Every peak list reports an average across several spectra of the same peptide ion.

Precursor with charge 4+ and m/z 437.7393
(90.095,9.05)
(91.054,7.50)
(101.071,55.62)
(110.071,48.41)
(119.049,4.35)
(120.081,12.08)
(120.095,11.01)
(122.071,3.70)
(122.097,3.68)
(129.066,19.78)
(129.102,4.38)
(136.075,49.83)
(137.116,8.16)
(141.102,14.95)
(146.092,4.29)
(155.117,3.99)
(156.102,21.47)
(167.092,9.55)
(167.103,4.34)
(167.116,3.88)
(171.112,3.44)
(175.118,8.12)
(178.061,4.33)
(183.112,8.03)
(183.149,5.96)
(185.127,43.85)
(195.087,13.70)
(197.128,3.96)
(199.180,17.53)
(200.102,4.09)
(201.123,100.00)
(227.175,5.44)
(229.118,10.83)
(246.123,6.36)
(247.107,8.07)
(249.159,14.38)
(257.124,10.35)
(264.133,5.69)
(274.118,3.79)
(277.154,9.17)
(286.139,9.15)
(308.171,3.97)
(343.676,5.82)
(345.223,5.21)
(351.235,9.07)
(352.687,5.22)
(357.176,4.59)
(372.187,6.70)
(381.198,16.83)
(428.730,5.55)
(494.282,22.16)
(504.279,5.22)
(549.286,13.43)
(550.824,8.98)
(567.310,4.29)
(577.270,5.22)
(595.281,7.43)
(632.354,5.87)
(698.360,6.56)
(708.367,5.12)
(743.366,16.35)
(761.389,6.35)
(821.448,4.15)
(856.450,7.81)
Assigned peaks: 101.071 = imm(Q), 110.071 = imm(H), 129.066 = int. GA, 136.075 = imm(Y), 167.092 = int. GH-CO, 167.116 = y1-H2O, 171.112 = int. IG, 185.127 = y1, 195.087 = int. GH, 199.180 = int. II-CO, 200.102 = int. AQ, 201.123 = a2, 227.175 = int. II, 229.118 = b2, 249.159 = int. YI-CO, 257.124 = int. GAQ, 277.154 = int. YI, 286.139 = b3, 308.171 = int. IGH, 351.235 = y2, 352.687 = y5++, 357.176 = b4, 381.198 = y6++, 494.282 = y8++, 550.824 = y9++, 567.310 = y4, 632.354 = y10++, 743.366 = b7-H2O, 856.450 = b8-H2O
Best candidate: DIGAQYIIIGHSER[Label:13C(6)15N(4)]R[Label:13C(6)15N(4)]
Certainty: firm
Modifications: a heavy SILAC label on R14 and a heavy SILAC label on R15
Intensity explained: 69%
Source protein: Triosephosphate isomerase (tpiA, P0A858)
Protein's organism: Escherichia coli
Residues whose order the peaks leave open: D1-I2, S12-E13

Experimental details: The material is from Escherichia coli. The fragments were produced by HCD.